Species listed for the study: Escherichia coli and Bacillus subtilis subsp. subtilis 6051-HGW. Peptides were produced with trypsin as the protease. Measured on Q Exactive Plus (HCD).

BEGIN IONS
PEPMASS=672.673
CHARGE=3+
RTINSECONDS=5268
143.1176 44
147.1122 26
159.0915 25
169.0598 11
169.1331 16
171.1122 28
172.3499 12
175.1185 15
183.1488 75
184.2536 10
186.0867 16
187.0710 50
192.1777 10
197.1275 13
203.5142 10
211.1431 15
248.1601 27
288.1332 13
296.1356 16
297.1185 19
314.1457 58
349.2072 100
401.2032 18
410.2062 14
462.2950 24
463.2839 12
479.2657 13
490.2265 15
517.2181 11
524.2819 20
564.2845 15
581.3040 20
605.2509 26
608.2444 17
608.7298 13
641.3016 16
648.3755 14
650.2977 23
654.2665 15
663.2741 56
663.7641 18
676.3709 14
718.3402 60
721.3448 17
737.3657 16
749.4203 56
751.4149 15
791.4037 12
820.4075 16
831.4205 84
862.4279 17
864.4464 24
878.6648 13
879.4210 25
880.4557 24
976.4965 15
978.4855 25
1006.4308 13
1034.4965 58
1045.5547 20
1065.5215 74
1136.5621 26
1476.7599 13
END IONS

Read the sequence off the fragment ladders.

The precursor ion at m/z 672.673 carries charge 3+, so its neutral mass is 2014.997 Da.

In the y series, reading runs from the C-terminus and begins at water plus a proton (19.018):
y1 147.1122: +128.0944 = K
y2 248.1601: +101.0479 = T
y3 349.2072: +101.0471 = T
y4 462.2950: +113.0878 = L/I
y5 648.3755: +186.0805 = W
y6 749.4203: +101.0448 = T
y7 864.4464: +115.0261 = D
y8 978.4855: +114.0391 = N
y9 1065.5215: +87.0360 = S
y10 1136.5621: +71.0406 = A
Gap from the last y ion to MH+: 879.44 = an unread stretch

The b series is read from the N-terminus and starts from a proton (1.007):
b2 186.0867: +185.0794 = a gap that may be A + N, or G + Q (this step gives no order)
b3 314.1457: +128.0590 = Q
b5 524.2819: +210.1362 = a gap that may be L/I + P (this step gives no order)
b6 581.3040: +57.0221 = G
b8 751.4149: +170.1109 = a gap that may be A + V, or G + L/I (this step gives no order)
b9 880.4557: +129.0408 = E

What the steps support is (185.0794 Da)Q(210.1362 Da)G(170.1109 Da)EASNDTWLTTK; they leave the rest open. Mass does not tell L from I, so L stands for either.

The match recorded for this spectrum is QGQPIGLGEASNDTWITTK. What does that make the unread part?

185.0794 = QG (calculated 185.080)
210.1362 = PI (calculated 210.137)
170.1109 = LG (calculated 170.106)
Whole peptide: calculated 2014.996 Da, measured 2014.997.

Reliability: 99%
Peak labels: 147.1122 [y1] | 159.0915 [W immonium] | 169.0598 [b2-NH3] | 183.1488 [int PI-CO] | 186.0867 [b2] | 187.0710 [int GE] | 211.1431 [int PI] | 248.1601 [y2] | 288.1332 [int TW] | 296.1356 [b3-H2O] | 297.1185 [b3-NH3] | 314.1457 [b3] | 349.2072 [y3] | 462.2950 [y4] | 524.2819 [b5] | 564.2845 [b6-NH3] | 581.3040 [b6] | 648.3755 [y5] | 676.3709 [b7-H2O] | 749.4203 [y6] | 751.4149 [b8] | 862.4279 [b9-H2O] | 864.4464 [y7] | 880.4557 [b9] | 978.4855 [y8] | 1065.5215 [y9] | 1136.5621 [y10]
Apparently also in the isolation window: AVETLILDEADR (2+, m/z 672.85): 171.1122 [b2] | 175.1185 [y1] | 401.2032 [b4] | 490.2265 [y4] | 605.2509 [y5] | 718.3402 [y6] | 831.4205 [y7] | 1045.5547 [y9]